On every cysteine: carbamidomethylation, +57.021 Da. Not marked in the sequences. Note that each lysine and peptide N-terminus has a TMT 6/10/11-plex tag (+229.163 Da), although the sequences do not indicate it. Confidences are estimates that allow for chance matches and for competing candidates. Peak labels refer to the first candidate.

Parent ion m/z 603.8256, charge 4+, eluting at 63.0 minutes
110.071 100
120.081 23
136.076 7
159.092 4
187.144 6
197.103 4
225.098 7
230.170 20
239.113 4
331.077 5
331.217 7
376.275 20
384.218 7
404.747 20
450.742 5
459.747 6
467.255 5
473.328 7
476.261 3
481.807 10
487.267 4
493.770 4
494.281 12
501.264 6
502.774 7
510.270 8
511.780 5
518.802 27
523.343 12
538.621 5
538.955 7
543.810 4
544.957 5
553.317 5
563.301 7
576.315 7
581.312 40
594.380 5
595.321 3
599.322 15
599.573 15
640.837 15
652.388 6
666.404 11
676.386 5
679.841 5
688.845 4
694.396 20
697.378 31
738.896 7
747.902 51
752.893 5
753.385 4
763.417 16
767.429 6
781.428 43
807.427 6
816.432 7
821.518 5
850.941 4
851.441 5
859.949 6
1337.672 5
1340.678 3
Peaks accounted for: [(110.071, "imm H"), (120.081, "imm F"), (136.076, "imm Y"), (197.103, "internal SH-CO"), (225.098, "internal SH"), (230.170, "intact tag"), (239.113, "internal HT"), (331.217, "b1"), (376.275, "y1"), (404.747, "y4++"), (450.742, "b6-H2O++"), (459.747, "b6++"), (494.281, "b2"), (501.264, "b7-H2O++"), (510.270, "b7++"), (518.802, "y6++"), (523.343, "y2"), (553.317, "a3"), (563.301, "b3-H2O"), (576.315, "y7++"), (581.312, "b3"), (599.322, "precursor-H2O++++"), (599.573, "precursor-NH3++++"), (640.837, "y8++"), (652.388, "y3"), (666.404, "a4"), (676.386, "b4-H2O"), (679.841, "b10-H2O++"), (688.845, "b10++"), (694.396, "b4"), (697.378, "y9++"), (738.896, "y10-H2O++"), (747.902, "y10++"), (763.417, "b5-H2O"), (781.428, "b5"), (807.427, "y11-H2O++"), (816.432, "y11++"), (850.941, "y12-H2O++"), (851.441, "y12-NH3++"), (859.949, "y12++")]
Best candidate: TYSISHTLEDLDREFK (99%)
Modified residues: only the fixed ones
Chemical formula: C102[13C]8H172N24[15N]2O34
Theoretical neutral mass: 2411.2738 Da
Mass error: -0.2 ppm
Share of listed intensity explained: 83%
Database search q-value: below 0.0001
Protein: UDP-glucuronosyltransferase 1A9 (Ugt1a9, Q62452)
Taxon: Mus musculus

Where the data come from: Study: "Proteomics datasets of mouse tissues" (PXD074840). This sample is of Mus musculus origin. Experimental condition: strain: C57BL/6N; sex: male and female mixed in TMT set. The digestion used trypsin. Tandem mass spectra were obtained on Orbitrap Exploris 240 by means of HCD fragmentation.